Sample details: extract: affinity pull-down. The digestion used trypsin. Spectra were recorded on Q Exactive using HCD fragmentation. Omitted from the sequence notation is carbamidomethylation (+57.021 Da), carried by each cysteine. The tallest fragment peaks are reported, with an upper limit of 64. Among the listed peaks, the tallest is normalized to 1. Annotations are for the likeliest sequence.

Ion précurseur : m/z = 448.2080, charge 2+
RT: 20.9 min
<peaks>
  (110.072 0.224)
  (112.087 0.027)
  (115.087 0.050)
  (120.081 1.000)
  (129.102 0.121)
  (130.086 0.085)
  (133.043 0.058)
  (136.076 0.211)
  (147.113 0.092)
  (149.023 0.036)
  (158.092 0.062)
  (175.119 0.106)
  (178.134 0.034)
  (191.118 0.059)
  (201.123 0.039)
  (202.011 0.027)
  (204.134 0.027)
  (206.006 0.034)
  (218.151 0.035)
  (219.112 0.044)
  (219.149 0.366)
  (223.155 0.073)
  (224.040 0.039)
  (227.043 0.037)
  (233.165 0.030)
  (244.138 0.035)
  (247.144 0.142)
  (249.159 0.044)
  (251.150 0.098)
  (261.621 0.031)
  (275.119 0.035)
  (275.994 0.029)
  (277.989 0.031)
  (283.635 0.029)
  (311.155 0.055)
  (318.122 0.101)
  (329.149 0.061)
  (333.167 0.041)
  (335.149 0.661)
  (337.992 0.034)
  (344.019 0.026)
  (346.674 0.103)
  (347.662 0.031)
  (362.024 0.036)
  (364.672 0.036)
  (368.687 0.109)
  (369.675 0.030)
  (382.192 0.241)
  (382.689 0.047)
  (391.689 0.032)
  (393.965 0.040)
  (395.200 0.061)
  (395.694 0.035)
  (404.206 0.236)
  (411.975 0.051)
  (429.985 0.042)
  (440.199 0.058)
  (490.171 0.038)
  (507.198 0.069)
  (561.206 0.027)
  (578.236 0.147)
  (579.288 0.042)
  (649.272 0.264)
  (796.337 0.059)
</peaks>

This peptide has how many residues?
8 residues long.

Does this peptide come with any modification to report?
No, none.

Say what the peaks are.
175.12 is y1, 335.15 is y2, 507.20 is y4, 578.24 is y5, 649.27 is y6, 796.34 is y7, 247.14 is b2, 158.09 is y1-NH3, 318.12 is y2-NH3, 490.17 is y4-NH3, 561.21 is y5-NH3, 219.15 is a2, 191.12 is internal FA-CO, 219.11 is internal FA, 112.09 is imm R-NH3, 120.08 is imm F, 133.04 is imm C(cam)

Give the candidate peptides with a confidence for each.
VFAAGDCR (confident, 99%)

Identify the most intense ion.
The identity of the m/z 120.081 peak is imm F: the immonium ion of phenylalanine.

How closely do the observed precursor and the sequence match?
Theoretical m/z = 448.2082, thus error = -0.4 ppm.

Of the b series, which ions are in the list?
b2.